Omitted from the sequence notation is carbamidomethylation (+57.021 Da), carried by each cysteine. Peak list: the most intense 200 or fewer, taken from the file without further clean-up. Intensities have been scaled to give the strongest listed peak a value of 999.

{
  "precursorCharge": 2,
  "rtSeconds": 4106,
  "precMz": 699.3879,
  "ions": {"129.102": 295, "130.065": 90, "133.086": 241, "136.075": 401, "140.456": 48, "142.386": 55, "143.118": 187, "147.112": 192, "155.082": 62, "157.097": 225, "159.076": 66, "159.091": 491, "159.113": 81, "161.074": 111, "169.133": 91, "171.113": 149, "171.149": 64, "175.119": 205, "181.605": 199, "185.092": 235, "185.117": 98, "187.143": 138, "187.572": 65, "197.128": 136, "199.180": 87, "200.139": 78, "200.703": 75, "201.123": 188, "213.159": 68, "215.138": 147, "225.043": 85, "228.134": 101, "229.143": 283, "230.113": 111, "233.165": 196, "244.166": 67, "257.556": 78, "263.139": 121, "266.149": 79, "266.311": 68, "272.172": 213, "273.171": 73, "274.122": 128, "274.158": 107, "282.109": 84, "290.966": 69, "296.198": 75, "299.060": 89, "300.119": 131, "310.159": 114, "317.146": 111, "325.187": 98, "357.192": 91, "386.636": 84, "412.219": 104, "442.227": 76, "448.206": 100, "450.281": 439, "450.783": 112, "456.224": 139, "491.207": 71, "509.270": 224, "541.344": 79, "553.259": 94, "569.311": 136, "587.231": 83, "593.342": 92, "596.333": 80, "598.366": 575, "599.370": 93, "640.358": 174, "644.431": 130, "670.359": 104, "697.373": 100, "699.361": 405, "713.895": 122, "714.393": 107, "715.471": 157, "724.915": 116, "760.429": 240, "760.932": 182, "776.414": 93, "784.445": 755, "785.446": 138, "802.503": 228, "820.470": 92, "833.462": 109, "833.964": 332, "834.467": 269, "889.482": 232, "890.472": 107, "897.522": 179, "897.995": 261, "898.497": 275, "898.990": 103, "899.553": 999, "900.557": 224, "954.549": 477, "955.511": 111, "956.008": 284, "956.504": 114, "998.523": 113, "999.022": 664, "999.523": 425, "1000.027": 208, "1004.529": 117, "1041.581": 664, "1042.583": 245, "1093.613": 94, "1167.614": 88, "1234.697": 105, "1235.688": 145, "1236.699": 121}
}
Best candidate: LGWSGLWGGLVPR (99%)
PTMs: none; Elemental formula: C67H100N18O15; Theoretical neutral mass: 1396.7616 Da; Share of listed intensity explained: 23%; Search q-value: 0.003; Protein: Phosphate carrier protein, mitochondrial (Mpcp1, Q7JUS9); Neutral mass: 1396.761 Da; Residues the ladder does not order: L1-G2, G9-V11
Annotation: 143.118 [a2]; 159.091 [immonium W]; 171.113 [b2]; 175.119 [y1]; 228.134 [int. GGL]; 272.172 [y2]; 357.192 [b3]; 541.344 [y5]; 598.366 [y6]; 599.370 [y6 13C]; 784.445 [y7]; 785.446 [y7 13C]; 897.522 [y8]; 954.549 [y9]; 1041.581 [y10]; 1042.583 [y10 13C]

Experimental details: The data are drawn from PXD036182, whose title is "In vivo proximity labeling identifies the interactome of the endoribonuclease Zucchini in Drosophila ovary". The sample was sourced from Drosophila melanogaster. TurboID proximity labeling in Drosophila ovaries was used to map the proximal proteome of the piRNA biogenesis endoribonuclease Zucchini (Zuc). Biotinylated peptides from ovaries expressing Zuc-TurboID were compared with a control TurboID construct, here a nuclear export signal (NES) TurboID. The digestion used trypsin. Run on Orbitrap Eclipse, fragmented with HCD.